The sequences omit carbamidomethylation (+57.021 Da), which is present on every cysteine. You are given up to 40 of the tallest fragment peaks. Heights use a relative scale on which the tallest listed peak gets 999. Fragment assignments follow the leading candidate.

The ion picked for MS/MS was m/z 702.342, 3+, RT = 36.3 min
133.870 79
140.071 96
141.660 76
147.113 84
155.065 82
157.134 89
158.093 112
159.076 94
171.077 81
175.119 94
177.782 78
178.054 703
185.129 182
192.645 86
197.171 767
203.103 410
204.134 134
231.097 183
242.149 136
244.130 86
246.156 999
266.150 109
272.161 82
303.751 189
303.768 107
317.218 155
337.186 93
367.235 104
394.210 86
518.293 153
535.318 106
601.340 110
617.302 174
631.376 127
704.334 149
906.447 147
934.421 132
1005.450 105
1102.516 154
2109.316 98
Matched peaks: 157.13 a2; 158.09 y1-NH3; 175.12 y1; 185.13 b2; 246.16 y2; 266.15 internal PPA; 337.19 internal PPAA; 617.30 y7; 704.33 y8; 906.45 b10; 934.42 y10; 1005.45 y11; 1102.52 y12
Sequence: LAACGPPPAAPPATESGAAGDAR
Chance of being right: 90%
Lower-ranked matches: none
Modifications: only the fixed ones
Calculated mass: 2104.0008 Da
Share of listed intensity explained: 36%
Backbone bonds with an ion: 9 of 22

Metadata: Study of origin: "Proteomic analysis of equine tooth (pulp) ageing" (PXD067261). The biological material was derived from Equus caballus. Sample conditions: material: dental pulp of cheek tooth; extract: guanidine hydrochloride extract. Proteins were digested with trypsin. Mass spectrometer: Q Exactive HF.